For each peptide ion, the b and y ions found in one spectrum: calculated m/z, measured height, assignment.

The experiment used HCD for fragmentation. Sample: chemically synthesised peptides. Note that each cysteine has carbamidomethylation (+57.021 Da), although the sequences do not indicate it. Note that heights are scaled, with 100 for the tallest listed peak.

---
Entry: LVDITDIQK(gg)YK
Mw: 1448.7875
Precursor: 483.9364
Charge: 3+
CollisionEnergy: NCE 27
Mz: [147.11, 213.16, 276.66, 310.18, 328.19, 340.69, 397.23, 441.27, 454.75, 505.27, 542.32, 552.31, 561.81, 619.32, 657.35, 668.86, 680.37, 770.43, 793.46, 908.48, 1009.53, 1122.62, 1237.64]
RelativeIntensity: [15, 50, 3, 44, 42, 6, 13, 16, 2, 42, 7, 97, 12, 29, 53, 19, 100, 6, 34, 54, 93, 3, 2]
label: ["y1", "b2", "y3++", "y2", "b3", "y4++", "y5++", "b4", "y6++", "y7++", "b5", "y3", "y8++", "y9++", "b6", "y10++", "y4", "b7", "y5", "y6", "y7", "y8", "y9"]

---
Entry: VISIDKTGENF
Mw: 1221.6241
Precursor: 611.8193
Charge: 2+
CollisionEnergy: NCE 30
Mz: [166.09, 213.16, 280.13, 300.19, 567.24, 695.34, 810.36, 923.45, 943.51, 1010.48, 1057.55, 1123.56]
RelativeIntensity: [10, 44, 5, 9, 2, 7, 30, 12, 3, 100, 3, 5]
label: ["y1", "b2", "y2", "b3", "y5", "y6", "y7", "y8", "b9", "y9", "b10", "y10"]

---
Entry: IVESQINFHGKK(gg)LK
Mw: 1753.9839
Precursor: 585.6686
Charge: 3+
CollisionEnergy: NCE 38
Mz: [147.11, 213.16, 260.20, 342.20, 412.76, 486.29, 502.33, 543.31, 557.29, 599.86, 630.43, 663.89, 687.45, 707.40, 771.92, 821.46, 824.51, 971.58, 1085.62, 1198.71, 1413.80]
RelativeIntensity: [28, 69, 27, 5, 17, 13, 53, 28, 3, 22, 23, 7, 100, 45, 40, 16, 80, 46, 72, 29, 3]
label: ["y1", "b2", "y2", "b3", "y6++", "y7++", "y3", "y8++", "b5", "y9++", "y4", "y10++", "y5", "y11++", "y12++", "y13++", "y6", "y7", "y8", "y9", "y11"]

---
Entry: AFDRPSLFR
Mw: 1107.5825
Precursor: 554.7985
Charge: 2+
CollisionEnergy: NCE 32
Mz: [175.12, 219.11, 310.18, 322.19, 334.14, 388.23, 435.27, 445.75, 490.24, 519.28, 522.30, 619.36, 674.33, 787.41, 934.48]
RelativeIntensity: [48, 16, 2, 5, 7, 100, 1, 9, 21, 2, 4, 80, 6, 29, 31]
label: ["y1", "b2", "y5++", "y2", "b3", "y6++", "y3", "y7++", "b4", "y8++", "y4", "y5", "b6", "b7", "b8"]

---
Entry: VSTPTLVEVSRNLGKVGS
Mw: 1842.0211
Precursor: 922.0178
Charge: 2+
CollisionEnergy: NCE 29
Mz: [187.11, 390.23, 447.26, 486.26, 599.34, 679.39, 698.41, 698.89, 729.92, 778.44, 791.45, 828.97, 830.48, 840.99, 869.50, 872.48, 917.52, 1016.58, 1145.63, 1169.65, 1244.70, 1357.78, 1396.78, 1453.80, 1458.83, 1555.88]
RelativeIntensity: [6, 10, 19, 3, 6, 10, 16, 3, 3, 100, 29, 32, 6, 77, 29, 13, 23, 16, 42, 6, 32, 13, 10, 10, 6, 16]
label: ["b2", "y4", "y5", "b5", "b6", "y13++", "b7", "b13++", "y14++", "y15++", "b15++", "y16++", "y8", "b16++", "b17++", "y17++", "y9", "y10", "y11", "b11", "y12", "y13", "b13", "b14", "y14", "y15"]

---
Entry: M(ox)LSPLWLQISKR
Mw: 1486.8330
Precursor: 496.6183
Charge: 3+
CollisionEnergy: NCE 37
Mz: [175.12, 195.63, 252.17, 261.13, 303.21, 316.20, 348.16, 372.74, 390.25, 445.21, 465.78, 503.33, 522.32, 558.30, 570.85, 614.36, 631.39, 744.47, 930.55, 1043.64, 1140.69]
RelativeIntensity: [41, 1, 5, 38, 8, 3, 16, 7, 46, 3, 11, 64, 5, 8, 14, 36, 100, 75, 56, 17, 3]
label: ["y1", "y3++", "y4++", "b2", "y2", "y5++", "b3", "y6++", "y3", "b4", "y7++", "y4", "y8++", "b5", "y9++", "y10++", "y5", "y6", "y7", "y8", "y9"]